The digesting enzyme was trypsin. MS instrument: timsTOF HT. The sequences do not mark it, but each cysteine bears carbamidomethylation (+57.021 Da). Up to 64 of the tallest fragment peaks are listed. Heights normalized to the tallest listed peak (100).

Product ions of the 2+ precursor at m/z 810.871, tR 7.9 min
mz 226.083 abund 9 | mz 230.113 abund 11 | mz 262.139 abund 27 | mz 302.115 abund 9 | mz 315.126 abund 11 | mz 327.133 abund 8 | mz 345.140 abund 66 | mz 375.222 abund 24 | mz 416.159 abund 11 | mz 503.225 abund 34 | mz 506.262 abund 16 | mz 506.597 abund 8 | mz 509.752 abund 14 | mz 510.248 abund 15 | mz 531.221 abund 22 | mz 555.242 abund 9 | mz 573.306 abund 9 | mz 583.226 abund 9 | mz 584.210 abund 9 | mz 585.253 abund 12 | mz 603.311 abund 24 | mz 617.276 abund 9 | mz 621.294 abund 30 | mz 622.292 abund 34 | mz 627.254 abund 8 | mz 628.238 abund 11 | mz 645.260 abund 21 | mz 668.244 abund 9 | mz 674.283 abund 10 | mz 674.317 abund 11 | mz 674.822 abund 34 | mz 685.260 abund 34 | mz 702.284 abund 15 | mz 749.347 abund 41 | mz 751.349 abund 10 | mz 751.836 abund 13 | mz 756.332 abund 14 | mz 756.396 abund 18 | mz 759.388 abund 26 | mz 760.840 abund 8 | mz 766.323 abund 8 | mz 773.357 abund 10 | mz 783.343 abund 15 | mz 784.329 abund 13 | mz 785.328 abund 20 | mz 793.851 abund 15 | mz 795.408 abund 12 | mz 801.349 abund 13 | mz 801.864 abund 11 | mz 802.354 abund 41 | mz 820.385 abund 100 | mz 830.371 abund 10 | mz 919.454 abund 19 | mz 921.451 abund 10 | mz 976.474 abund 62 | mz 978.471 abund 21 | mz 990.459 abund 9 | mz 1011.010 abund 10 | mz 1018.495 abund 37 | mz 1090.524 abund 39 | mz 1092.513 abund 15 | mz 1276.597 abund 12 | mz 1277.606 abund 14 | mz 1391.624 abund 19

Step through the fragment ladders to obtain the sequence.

For the precursor at m/z 810.871 in charge state 2+, the neutral mass is 1619.727 Da.

Reading from the C-terminal end, the y series starts at water plus a proton (19.018):
y2 262.139: +243.121 = a gap consistent with D + K, or R + S
y3 375.222: +113.083 = L/I
y4 506.262: +131.040 = M
y5 621.294: +115.032 = D
y6 749.347: +128.053 = Q
y7 820.385: +71.038 = A
y8 919.454: +99.069 = V
y9 976.474: +57.020 = G
y10 1090.524: +114.050 = N
y11 1276.597: +186.073 = W
y12 1391.624: +115.027 = D
Intact peptide (MH+) less the final y ion: 229.11 = a gap consistent with Q + T

b ladder (N-terminus first), start = proton (1.007):
b2 230.113: +229.106 = a gap consistent with Q + T
b3 345.140: +115.027 = D
b4 531.221: +186.081 = W
b5 645.260: +114.039 = N
b6 702.284: +57.024 = G
b7 801.349: +99.065 = V

Putting the steps together: [229.106]DWNGVAQDML[243.121]. This is not a full sequence. L = Leu or Ile.

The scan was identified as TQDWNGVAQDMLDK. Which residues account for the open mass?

- TQ: calculated 229.106, observed 229.106
- DK: calculated 243.122, observed 243.121
The peptide's calculated mass is 1619.725 Da.

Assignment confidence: 0.99
Marked peaks:
- 820.39: y7
- 345.14: b3
- 976.47: y9
- 802.35: parent-NH3 2+
- 749.35: y6
- 1090.52: y10
- 503.23: a4
- 685.26: b6-NH3
- 621.29: y5
- 262.14: y2
- 375.22: y3
- 531.22: b4
- 645.26: b5
- 1391.62: y12
- 919.45: y8
- 506.26: y4
- 702.28: b6
- 783.34: b7-H2O
- 1277.61: y11 13C
- 801.35: b7
- 751.84: y13-NH3 2+
- 784.33: b7-NH3
- 1276.60: y11
- 230.11: b2
- 416.16: int DWN
- 628.24: b5-NH3
- 315.13: int AQD
- 801.86: parent-H2O 2+
- 773.36: a7
- 674.28: a6
- 302.12: int DW
- 627.25: b5-H2O
- 327.13: b3-H2O